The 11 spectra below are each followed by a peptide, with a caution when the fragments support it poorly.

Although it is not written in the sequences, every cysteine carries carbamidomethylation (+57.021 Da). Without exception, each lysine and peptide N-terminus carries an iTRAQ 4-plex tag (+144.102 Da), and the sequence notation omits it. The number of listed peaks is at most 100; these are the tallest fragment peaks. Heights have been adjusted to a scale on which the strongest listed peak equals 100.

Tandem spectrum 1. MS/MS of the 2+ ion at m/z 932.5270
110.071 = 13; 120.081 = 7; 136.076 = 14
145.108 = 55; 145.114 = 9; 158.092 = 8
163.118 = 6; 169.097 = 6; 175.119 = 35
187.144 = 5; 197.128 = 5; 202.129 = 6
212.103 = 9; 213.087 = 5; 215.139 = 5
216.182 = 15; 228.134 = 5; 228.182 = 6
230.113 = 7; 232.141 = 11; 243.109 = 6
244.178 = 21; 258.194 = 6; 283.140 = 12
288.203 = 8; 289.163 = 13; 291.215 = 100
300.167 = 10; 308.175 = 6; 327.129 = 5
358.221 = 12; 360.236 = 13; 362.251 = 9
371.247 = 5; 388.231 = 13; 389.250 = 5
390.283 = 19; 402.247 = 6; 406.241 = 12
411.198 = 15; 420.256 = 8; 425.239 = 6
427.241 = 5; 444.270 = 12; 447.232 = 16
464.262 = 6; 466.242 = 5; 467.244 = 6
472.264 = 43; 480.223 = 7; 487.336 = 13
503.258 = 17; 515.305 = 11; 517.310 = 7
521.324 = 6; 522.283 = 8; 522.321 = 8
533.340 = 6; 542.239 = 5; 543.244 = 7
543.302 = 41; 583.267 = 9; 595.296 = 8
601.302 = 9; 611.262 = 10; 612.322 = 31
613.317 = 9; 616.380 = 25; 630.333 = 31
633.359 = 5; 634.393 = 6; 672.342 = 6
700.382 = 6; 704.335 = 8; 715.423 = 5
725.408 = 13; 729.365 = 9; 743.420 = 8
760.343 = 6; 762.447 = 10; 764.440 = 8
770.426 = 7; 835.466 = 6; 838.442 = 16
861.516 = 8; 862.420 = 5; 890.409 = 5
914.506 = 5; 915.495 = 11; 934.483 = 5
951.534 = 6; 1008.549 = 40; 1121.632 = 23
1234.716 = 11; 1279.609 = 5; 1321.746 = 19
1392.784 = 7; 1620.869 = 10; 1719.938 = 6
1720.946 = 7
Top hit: VNNASLIGLGYTQTLR, 0.99
Chemical formula: C79[13C]3H138N23[15N]O25
Monoisotopic mass: 1863.0336 Da
Species: Mus musculus
Neutral mass: 1863.039 Da
Explained peaks:
136.08,immonium Y
145.11,intact tag
158.09,y1-NH3
175.12,y1
216.18,a1
228.13,internal GLG
244.18,b1
288.20,y2
358.22,b2
389.25,y3
444.27,a3
472.26,b3
515.31,a4
517.31,y4
543.30,b4
612.32,b5-H2O
630.33,b5
715.42,a6
725.41,b6-H2O
743.42,b6
838.44,y7
951.53,y8
1008.55,y9
1121.63,y10
1234.72,y11
1321.75,y12
1392.78,y13
1620.87,y15

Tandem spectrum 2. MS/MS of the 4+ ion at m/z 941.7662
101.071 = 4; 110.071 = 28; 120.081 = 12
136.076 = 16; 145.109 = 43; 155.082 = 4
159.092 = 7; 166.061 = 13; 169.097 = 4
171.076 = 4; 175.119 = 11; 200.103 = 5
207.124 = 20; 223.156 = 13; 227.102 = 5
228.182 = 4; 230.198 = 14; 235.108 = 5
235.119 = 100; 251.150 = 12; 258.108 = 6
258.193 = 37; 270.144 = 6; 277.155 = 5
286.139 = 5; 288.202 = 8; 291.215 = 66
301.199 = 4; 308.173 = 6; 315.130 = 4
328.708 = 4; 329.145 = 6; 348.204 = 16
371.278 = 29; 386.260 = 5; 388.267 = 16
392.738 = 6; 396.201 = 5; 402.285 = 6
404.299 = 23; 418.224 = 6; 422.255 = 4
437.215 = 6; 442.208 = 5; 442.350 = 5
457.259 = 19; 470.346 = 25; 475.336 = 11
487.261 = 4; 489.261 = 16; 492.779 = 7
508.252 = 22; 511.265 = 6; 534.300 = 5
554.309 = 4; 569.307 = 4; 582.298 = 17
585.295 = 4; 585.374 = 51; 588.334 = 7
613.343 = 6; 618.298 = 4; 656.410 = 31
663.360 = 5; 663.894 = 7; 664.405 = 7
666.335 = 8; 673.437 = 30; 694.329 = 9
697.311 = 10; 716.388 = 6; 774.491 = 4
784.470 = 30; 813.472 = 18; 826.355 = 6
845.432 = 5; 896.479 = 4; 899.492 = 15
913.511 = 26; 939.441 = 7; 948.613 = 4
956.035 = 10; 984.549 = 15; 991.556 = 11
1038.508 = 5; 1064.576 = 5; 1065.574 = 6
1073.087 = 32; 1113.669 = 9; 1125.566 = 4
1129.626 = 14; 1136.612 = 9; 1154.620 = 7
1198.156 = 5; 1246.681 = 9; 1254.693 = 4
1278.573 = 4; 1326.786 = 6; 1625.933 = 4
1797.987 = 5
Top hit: IIVDAQEATSVPHIYAIGDVAEGRPELTPTAIK as its M+1 isotope, 0.99
Chemical formula: C163[13C]6H276N42[15N]2O52
Monoisotopic mass: 3762.0447 Da
Species: Mus musculus
Neutral mass: 3763.036 Da (M+1 peak)
Explained peaks:
101.07,immonium Q
110.07,immonium H
136.08,immonium Y
145.11,intact tag
200.10,internal AQ
207.12,internal PH-CO
223.16,internal HI-CO
227.10,internal PE
230.20,a1
235.11,internal YA
235.12,internal PH
251.15,internal HI
258.11,internal QE
258.19,b1
270.14,internal PTA
277.16,internal IY
286.14,internal VDA
291.22,y1
315.13,internal DAQ
328.71,y5-NH3++
329.15,internal AQE
348.20,internal PHI
371.28,b2
404.30,y2
442.35,a3
470.35,b3
475.34,y3
511.27,internal PHIY
585.37,b4
656.41,b5
663.89,y11++
673.44,y5
774.49,y6
784.47,b6
813.47,y14++
896.48,b7-NH3
899.49,y16++
913.51,b7
956.04,y17++
984.55,b8
991.56,y18++
1064.58,y19-NH3++
1073.09,y19++
1113.67,y9
1129.63,y20++
1154.62,b21++
1198.16,y21++
1246.68,y22++
1326.79,y11
1625.93,y14
1797.99,y16

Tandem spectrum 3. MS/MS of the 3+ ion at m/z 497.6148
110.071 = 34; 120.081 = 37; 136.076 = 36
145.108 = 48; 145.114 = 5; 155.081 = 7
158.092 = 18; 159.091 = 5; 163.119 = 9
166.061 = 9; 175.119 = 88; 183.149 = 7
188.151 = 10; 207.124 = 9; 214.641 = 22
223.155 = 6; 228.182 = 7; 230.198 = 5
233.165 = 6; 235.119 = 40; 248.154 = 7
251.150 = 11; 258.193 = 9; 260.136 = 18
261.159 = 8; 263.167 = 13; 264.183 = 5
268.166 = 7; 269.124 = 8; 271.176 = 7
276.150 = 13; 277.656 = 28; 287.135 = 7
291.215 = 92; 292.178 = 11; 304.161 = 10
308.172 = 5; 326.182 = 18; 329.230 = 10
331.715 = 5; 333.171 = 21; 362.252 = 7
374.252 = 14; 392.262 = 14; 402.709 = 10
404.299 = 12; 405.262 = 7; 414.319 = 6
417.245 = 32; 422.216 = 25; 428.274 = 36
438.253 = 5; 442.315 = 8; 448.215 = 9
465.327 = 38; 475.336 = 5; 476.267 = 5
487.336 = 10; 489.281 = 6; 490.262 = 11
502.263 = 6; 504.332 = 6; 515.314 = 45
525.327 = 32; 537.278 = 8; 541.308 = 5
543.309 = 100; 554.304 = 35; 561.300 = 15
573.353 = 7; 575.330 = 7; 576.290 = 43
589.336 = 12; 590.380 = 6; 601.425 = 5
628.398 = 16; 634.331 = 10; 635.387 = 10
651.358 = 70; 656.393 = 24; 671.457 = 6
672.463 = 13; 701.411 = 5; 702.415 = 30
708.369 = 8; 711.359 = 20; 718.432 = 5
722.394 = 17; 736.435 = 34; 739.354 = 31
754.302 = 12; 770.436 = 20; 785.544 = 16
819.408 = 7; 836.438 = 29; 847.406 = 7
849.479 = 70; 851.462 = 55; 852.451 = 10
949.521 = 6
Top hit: YNPGYLLPHK as its M+1 isotope, 0.90
Chemical formula: C66[13C]6H108N16[15N]2O16
Monoisotopic mass: 1488.8333 Da
Species: Mus musculus
Neutral mass: 1489.823 Da (M+1 peak)
Explained peaks:
110.07,immonium H
136.08,immonium Y
145.11,intact tag
214.64,y2++
263.17,y3++
269.12,internal NPG
291.22,y1
308.17,b1
422.22,b2
428.27,y2
525.33,y3
576.29,b4
711.36,a5
739.35,b5

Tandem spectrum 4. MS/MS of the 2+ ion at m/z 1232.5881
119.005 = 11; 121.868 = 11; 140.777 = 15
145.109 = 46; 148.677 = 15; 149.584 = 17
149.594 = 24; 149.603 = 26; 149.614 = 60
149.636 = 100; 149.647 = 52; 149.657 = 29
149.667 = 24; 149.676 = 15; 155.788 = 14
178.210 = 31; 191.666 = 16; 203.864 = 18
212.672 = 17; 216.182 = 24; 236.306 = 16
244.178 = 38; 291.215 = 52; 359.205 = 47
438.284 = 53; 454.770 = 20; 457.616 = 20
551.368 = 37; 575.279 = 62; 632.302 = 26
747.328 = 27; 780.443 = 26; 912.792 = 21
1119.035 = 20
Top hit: VDTDGN[Deamidated]GYISCNELNDLFK as its M+1 isotope, 0.90
Chemical formula: C100[13C]6H163N25[15N]2O38S
Monoisotopic mass: 2462.1515 Da
Species: Mus musculus
Neutral mass: 2463.162 Da (M+1 peak)
Explained peaks:
145.11,intact tag
216.18,a1
244.18,b1
291.22,y1
359.21,b2
438.28,y2
551.37,y3
575.28,b4
632.30,b5
747.33,b6
780.44,y5

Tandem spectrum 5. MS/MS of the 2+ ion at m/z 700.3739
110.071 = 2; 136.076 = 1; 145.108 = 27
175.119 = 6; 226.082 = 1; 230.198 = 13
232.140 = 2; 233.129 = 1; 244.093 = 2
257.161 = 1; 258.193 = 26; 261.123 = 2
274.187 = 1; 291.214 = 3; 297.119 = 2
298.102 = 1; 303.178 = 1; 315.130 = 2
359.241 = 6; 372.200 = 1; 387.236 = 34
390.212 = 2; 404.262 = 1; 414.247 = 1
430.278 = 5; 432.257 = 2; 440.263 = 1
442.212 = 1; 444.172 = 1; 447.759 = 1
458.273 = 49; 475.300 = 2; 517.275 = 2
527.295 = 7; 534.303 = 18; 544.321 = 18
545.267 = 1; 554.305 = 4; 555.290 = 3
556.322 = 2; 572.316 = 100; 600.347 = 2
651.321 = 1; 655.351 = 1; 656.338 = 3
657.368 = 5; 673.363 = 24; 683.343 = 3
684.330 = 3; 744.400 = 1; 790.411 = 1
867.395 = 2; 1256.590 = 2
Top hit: LEPGGGAEAQAVR as its M+1 isotope, 0.99
Chemical formula: C56[13C]3H99N18[15N]O20
Monoisotopic mass: 1397.7385 Da
Species: Mus musculus
Neutral mass: 1398.733 Da (M+1 peak)
Explained peaks:
145.11,intact tag
175.12,y1
230.20,a1
257.16,y2-NH3
258.19,b1
274.19,y2
315.13,internal GGAE
359.24,a2
387.24,b2
527.30,y5-NH3
544.32,y5
655.35,b6
656.34,y6-NH3
673.36,y6
744.40,y7

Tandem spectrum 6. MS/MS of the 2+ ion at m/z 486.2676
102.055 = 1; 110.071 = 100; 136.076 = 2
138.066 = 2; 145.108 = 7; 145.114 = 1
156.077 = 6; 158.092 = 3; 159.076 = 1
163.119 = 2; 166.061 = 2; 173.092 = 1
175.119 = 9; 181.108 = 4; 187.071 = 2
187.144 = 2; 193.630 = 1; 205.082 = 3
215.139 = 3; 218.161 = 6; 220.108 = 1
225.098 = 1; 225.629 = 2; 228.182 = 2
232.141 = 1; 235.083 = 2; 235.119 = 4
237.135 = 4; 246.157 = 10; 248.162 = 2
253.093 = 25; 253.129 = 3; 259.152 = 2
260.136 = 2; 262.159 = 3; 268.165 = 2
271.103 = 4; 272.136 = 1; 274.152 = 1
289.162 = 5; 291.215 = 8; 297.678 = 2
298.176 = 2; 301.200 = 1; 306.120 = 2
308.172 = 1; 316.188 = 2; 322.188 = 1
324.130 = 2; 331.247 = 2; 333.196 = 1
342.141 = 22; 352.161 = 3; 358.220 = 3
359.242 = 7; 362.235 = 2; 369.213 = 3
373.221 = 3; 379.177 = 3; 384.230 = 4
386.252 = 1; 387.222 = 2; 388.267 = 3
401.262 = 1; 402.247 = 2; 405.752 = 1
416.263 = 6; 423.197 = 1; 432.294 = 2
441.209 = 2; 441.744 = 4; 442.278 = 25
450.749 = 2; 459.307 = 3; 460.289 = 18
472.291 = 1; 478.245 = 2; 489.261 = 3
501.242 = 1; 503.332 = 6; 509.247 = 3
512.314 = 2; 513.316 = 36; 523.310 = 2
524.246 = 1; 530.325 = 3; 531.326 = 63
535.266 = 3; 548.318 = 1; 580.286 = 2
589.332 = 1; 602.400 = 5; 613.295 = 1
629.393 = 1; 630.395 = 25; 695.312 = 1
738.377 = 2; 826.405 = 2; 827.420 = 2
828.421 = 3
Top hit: TLTAVHDA, 0.99
Chemical formula: C39[13C]3H70N11[15N]O14
Monoisotopic mass: 970.5205 Da
Species: Mus musculus
Neutral mass: 970.521 Da
Explained peaks:
110.07,immonium H
145.11,intact tag
173.09,internal TA
187.07,y2-H2O
187.14,internal LT-CO
205.08,y2
215.14,internal LT
218.16,a1
225.10,internal HD-CO
237.14,internal VH
246.16,b1
253.09,internal HD
308.17,internal AVH
324.13,y3-H2O
331.25,a2
342.14,y3
352.16,internal VHD
359.24,b2
384.23,b6++
423.20,y4-H2O
432.29,a3
441.21,y4
441.74,b7++
442.28,b3-H2O
460.29,b3
503.33,a4
513.32,b4-H2O
531.33,b4
602.40,a5
613.30,y6
630.40,b5

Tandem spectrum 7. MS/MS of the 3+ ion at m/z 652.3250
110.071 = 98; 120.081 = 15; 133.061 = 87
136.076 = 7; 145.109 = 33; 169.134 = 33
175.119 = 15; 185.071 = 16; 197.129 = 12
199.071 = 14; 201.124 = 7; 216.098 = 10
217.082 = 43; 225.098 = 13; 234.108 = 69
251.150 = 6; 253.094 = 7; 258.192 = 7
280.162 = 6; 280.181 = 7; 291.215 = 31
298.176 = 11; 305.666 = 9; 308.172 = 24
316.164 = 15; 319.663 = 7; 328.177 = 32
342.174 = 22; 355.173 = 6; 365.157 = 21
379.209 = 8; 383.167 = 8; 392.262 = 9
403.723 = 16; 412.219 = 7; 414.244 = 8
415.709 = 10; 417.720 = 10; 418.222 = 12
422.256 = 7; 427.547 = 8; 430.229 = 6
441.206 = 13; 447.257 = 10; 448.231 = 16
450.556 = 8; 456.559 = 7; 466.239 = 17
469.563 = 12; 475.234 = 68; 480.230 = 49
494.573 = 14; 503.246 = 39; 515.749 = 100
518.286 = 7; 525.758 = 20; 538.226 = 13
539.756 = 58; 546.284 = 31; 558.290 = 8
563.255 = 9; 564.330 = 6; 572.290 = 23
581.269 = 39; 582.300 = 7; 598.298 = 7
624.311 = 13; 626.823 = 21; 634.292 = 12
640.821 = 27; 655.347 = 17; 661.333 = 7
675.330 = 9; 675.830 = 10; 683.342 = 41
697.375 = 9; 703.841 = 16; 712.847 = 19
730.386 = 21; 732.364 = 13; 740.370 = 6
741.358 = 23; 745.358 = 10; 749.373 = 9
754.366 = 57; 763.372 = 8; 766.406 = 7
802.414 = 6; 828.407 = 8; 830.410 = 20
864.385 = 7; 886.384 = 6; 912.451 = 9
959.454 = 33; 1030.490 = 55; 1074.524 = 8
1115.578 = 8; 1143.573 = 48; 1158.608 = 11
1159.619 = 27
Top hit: LCQHFEALHSGTPVTN, 0.99
Chemical formula: C82[13C]3H131N24[15N]O26S
Monoisotopic mass: 1953.9489 Da
Species: Mus musculus
Neutral mass: 1953.953 Da
Explained peaks:
110.07,immonium H
120.08,immonium F
133.06,y1
145.11,intact tag
169.13,internal PV-CO
197.13,internal PV
201.12,internal VT
216.10,y2-H2O
217.08,y2-NH3
225.10,internal HS
234.11,y2
251.15,internal LH
258.19,b1
298.18,internal TPV
342.17,b4++
383.17,internal HSGT
412.22,y4-H2O
415.71,b5++
418.22,b2
430.23,y4
480.23,b6++
515.75,b7++
518.29,a3
546.28,b3
572.29,b8++
640.82,b9++
655.35,a4
675.33,y7
683.34,b4
703.84,b11-H2O++
712.85,b11++
754.37,b12-H2O++
763.37,b12++
802.41,a5
830.41,b5
959.45,b6
1030.49,b7
1115.58,a8
1143.57,b8

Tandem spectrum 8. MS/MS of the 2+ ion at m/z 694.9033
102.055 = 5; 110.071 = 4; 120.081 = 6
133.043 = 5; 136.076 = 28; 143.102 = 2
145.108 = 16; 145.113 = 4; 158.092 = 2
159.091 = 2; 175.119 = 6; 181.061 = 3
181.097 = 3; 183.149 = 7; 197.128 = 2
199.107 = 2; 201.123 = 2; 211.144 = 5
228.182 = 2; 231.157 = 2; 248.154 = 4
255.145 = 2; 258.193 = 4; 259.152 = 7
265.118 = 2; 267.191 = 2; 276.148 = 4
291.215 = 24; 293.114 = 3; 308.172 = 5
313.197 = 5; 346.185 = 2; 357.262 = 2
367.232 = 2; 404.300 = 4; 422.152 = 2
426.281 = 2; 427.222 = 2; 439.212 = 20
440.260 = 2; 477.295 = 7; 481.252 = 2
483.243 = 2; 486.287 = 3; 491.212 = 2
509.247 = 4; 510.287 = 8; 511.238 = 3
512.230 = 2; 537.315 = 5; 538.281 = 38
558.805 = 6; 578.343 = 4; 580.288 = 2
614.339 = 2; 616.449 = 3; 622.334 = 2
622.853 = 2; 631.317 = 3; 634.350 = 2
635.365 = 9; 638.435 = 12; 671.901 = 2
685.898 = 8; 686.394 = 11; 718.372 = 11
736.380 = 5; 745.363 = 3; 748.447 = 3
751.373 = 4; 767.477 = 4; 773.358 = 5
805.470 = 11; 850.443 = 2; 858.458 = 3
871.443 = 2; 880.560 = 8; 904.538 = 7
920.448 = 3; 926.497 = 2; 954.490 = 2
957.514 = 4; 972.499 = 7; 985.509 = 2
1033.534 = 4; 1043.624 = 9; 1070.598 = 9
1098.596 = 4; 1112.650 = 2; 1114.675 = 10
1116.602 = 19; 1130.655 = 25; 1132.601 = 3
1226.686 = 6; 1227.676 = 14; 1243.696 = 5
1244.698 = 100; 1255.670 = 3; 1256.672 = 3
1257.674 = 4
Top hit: NSYLEVLLK with a sodium ion in place of a proton (+21.982 Da); the site is not settled, 0.90
Species: Mus musculus
Neutral mass: 1387.792 Da
Explained peaks:
136.08,immonium Y
145.11,intact tag
231.16,a1
259.15,b1
291.22,y1
346.19,b2
404.30,y2
481.25,a3
509.25,b3
616.45,y4
622.33,b4
685.90,p-H2O++
686.39,p-NH3++
745.36,a5
767.48,y5
773.36,b5
880.56,y6
957.51,a7
985.51,b7
1043.62,y7
1070.60,a8
1098.60,b8
1112.65,y8-H2O
1130.66,y8

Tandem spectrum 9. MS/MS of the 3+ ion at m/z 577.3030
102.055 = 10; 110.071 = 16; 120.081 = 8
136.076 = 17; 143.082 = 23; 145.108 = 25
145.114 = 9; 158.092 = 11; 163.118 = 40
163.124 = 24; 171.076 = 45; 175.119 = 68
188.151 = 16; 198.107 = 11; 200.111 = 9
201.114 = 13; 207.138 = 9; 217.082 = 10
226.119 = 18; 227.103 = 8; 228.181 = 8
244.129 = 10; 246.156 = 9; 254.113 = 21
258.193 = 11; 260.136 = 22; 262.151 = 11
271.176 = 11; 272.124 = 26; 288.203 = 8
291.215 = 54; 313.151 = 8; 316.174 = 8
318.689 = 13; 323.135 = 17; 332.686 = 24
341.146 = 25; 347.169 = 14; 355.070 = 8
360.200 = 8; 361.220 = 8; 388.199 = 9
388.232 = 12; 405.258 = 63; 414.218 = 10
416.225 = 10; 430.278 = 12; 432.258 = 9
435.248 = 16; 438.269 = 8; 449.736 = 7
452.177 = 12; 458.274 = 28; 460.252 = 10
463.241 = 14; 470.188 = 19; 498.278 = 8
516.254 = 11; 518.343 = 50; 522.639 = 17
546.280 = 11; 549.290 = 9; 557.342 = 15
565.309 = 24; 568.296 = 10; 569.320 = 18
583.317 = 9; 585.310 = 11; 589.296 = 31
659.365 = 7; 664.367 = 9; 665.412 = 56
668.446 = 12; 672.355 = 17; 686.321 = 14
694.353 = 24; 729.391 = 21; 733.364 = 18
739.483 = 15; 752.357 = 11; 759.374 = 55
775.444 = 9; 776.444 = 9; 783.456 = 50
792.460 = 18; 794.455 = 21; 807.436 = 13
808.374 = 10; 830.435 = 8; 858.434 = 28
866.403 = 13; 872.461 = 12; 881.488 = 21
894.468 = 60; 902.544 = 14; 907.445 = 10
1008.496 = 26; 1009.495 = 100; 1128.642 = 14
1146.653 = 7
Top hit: IAEVDGEISSSHVSR, 0.90
Chemical formula: C69[13C]3H120N21[15N]O27
Monoisotopic mass: 1728.8764 Da
Species: Mus musculus
Neutral mass: 1728.887 Da
Explained peaks:
102.06,immonium E
110.07,immonium H
145.11,intact tag
158.09,y1-NH3
175.12,y1
258.19,b1
262.15,y2
361.22,y3
430.28,a3
458.27,b3
498.28,y4
557.34,b4
585.31,y5
729.39,b6
759.37,y7
830.44,a7
858.43,b7
872.46,y8

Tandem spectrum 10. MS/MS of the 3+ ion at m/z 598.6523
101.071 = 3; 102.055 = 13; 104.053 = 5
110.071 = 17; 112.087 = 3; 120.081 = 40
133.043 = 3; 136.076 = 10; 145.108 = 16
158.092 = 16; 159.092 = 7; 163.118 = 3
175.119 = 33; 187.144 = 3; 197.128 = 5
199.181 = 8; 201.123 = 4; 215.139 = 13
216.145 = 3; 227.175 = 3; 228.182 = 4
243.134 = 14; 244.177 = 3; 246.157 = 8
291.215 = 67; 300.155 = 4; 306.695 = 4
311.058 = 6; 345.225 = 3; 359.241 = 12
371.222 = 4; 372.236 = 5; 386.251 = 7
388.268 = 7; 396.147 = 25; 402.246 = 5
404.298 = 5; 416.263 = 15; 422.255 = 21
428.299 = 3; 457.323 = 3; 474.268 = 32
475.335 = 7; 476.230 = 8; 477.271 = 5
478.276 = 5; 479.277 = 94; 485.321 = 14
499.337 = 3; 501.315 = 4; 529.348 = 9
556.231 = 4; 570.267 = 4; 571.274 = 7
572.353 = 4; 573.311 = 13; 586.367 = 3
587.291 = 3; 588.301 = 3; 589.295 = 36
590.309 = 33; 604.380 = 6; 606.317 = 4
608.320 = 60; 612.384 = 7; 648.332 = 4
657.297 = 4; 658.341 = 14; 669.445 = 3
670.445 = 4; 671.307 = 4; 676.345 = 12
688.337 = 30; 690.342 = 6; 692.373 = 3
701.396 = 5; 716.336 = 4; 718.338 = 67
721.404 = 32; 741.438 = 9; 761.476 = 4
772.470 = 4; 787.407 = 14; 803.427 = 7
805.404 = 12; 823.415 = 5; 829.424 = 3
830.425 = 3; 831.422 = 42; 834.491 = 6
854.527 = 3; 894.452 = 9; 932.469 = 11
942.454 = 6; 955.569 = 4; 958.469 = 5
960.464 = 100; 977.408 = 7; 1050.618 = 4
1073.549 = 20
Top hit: TLN[Deamidated]DELEIIEGMK, 0.99
Chemical formula: C72[13C]6H132N16[15N]2O27S
Monoisotopic mass: 1792.9372 Da
Species: Mus musculus
Neutral mass: 1792.935 Da
Explained peaks:
102.06,immonium E
104.05,immonium M
145.11,intact tag
199.18,internal II-CO
215.14,internal EL-CO
216.15,internal EL-CO M+1
227.18,internal II
243.13,internal EL
246.16,b1
291.22,y1
300.16,internal IEG
359.24,b2
422.26,y2
474.27,b3
479.28,y3
589.30,b4
590.31,y4-H2O
608.32,y4
690.34,a5
718.34,b5
721.40,y5
803.43,a6
831.42,b6
834.49,y6
932.47,a7
942.45,b7-H2O
960.46,b7
1073.55,b8

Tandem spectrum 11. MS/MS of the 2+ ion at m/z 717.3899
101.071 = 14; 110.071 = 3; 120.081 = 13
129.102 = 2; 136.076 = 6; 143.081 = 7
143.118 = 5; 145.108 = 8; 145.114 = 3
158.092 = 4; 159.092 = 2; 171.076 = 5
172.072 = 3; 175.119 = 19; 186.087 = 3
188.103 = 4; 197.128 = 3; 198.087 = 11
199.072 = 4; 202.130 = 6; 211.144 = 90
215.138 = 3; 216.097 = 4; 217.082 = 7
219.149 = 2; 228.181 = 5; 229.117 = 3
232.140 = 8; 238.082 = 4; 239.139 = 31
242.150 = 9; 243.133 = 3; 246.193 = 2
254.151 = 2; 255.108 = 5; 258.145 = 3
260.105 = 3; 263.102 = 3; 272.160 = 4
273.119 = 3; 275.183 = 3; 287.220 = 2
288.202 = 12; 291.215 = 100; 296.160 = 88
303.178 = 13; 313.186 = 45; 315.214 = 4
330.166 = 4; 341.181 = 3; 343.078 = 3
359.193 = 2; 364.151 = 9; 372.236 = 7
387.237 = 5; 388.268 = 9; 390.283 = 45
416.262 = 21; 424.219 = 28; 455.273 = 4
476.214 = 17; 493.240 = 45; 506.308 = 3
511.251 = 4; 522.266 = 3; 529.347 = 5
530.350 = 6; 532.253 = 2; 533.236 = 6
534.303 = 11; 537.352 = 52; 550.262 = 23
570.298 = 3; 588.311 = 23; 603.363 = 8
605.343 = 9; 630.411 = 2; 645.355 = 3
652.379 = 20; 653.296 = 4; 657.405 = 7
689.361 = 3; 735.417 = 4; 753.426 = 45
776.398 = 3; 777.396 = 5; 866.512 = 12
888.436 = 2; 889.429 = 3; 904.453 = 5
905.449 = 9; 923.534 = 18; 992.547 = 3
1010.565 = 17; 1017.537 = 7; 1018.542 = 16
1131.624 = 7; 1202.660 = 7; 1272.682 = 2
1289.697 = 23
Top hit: SALLQ[Deamidated]MVEELR, 0.60; SALLQMVEELR as its M+1 isotope, 0.10; other, 0.30
A deamidated peptide is hard to tell from a heavier isotope of the unmodified one.
Neutral mass: 1432.765 Da
Explained peaks, taking the likeliest candidate:
145.11,intact tag
158.09,y1-NH3
175.12,y1
232.14,b1
275.18,a2
288.20,y2
303.18,b2
388.27,a3
416.26,b3
529.35,b4
645.36,y5
776.40,y6
905.45,y7
1017.54,b8
1018.54,y8
1131.62,y9
1202.66,y10

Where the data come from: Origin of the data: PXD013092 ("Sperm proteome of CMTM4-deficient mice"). Sample origin: Mus musculus. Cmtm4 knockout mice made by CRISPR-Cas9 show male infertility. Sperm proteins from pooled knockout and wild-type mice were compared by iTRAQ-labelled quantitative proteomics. Recorded for this sample: material: sperm; itraq mix: Cmtm4 knockout and wild type. Digestion was done with trypsin. MS/MS acquired on Q Exactive.